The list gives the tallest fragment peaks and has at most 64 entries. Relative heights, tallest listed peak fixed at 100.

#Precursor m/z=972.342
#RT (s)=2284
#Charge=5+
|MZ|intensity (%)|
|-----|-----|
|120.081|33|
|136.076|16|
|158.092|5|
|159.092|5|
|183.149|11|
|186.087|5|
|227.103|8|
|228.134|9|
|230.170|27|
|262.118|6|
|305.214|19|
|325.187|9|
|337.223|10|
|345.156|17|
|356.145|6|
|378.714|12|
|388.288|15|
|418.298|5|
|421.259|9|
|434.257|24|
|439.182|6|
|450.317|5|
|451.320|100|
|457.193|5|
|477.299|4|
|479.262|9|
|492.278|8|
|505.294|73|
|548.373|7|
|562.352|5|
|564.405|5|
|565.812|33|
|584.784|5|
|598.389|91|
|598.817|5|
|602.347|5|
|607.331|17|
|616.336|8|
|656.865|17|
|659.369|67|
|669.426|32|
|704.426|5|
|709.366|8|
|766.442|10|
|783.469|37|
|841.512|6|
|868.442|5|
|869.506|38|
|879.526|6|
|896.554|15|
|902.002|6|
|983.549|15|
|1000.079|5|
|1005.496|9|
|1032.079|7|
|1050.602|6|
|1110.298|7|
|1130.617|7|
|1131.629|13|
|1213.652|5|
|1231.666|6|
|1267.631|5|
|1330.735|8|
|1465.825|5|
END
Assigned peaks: y1 +K(+304.21) at 451.320; y2 +F at 598.389; y3 +A at 669.426; y4 +N at 783.469; y5 +L at 896.554; y10 at 1465.825; b1 +(+304.21)-E at 434.257; b2 +A at 505.294; b3 +P at 602.347; b4 +G at 659.369; b6 +PI at 869.506; b7 +N at 983.549; b8 +F at 1130.617; b9 +T at 1231.666; b10 +V at 1330.735; b20+++ at 1050.602; b23+++ +GAD at 1131.629; y4-NH3 at 766.442; y5-NH3 at 879.526; b9-H2O at 1213.652; a2 at 477.299; a6 at 841.512; NA-CO internal at 158.092; NA internal at 186.087; PE internal at 227.103; IN internal at 228.134; NF internal at 262.118; PIN internal at 325.187; PEE internal at 356.145; PEET internal at 457.193; PGPIN internal at 479.262; EK(+304.21) internal at 562.352; immonium F at 120.081; tag ion at 305.214
Rank 1: (+304.21)-EAPGPINFTVFLTM(+15.99)FGEK(+304.21)LK(+304.21)GADPEETILNAFK(+304.21)
Est. probability: 99%
Modifications: a TMTpro tag on the N-terminus, oxidation on M14, a TMTpro tag on K18, a TMTpro tag on K20 and a TMTpro tag on K33; Formula: C200[13C]28H358N42[15N]8O62S; Cleavages seen: 16 of 32; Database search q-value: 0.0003; Protein: Myosin regulatory light chain 2, ventricular/cardiac muscle isoform (Myl2, P51667); Organism: Mus musculus; Residues the ladder does not order: P5-I6, F11-K20, G21-D23, P24-I28

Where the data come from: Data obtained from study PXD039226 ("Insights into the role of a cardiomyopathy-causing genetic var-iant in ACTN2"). The sample was taken from Mus musculus. The sample: strain: C57BL/6J; material: embryonic heart ventricle; time: embryonic day 15.5; multiplexed genotypes: wild type and homozygous Actn2 p.Met228Thr (6 each). Enzyme used for proteolysis: trypsin. The mass spectrometer was Q Exactive HF.